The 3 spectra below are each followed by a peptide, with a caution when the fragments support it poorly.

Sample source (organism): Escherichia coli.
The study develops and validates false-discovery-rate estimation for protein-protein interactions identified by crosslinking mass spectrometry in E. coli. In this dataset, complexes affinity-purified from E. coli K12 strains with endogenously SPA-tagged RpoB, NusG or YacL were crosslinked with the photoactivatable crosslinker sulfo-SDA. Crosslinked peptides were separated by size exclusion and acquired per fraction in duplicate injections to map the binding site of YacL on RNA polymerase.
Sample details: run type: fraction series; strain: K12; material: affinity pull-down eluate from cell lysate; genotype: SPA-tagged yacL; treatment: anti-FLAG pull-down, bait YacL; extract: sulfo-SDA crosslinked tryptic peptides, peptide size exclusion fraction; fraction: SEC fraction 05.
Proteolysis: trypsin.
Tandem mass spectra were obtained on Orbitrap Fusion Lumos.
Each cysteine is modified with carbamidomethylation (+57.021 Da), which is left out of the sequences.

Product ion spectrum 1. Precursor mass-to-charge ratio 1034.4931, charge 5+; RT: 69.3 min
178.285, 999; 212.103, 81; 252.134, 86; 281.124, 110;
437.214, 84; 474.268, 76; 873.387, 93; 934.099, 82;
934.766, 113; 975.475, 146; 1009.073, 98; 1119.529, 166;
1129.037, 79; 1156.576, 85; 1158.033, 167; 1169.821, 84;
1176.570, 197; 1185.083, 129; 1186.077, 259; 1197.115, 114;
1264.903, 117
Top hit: unidentified

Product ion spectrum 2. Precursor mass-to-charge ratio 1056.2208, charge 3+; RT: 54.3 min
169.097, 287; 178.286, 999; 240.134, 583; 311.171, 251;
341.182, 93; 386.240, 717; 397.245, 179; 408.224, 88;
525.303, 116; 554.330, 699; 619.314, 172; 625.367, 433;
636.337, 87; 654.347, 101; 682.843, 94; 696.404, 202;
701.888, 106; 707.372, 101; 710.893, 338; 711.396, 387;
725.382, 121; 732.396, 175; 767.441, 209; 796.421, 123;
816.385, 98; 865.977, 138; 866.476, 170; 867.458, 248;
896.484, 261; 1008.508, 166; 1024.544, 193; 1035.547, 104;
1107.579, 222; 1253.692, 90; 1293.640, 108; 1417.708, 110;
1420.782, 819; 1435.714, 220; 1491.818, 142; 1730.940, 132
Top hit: unassigned

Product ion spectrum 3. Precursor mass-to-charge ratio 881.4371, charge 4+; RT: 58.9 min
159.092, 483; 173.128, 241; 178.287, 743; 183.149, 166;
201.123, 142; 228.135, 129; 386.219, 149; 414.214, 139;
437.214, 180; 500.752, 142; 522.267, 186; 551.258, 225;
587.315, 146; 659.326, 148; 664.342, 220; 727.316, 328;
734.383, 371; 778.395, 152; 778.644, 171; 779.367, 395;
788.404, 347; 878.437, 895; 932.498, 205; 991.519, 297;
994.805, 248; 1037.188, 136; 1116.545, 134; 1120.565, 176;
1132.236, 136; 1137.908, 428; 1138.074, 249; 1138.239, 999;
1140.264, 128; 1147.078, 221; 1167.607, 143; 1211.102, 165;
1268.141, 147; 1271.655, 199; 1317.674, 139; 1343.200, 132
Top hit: not identified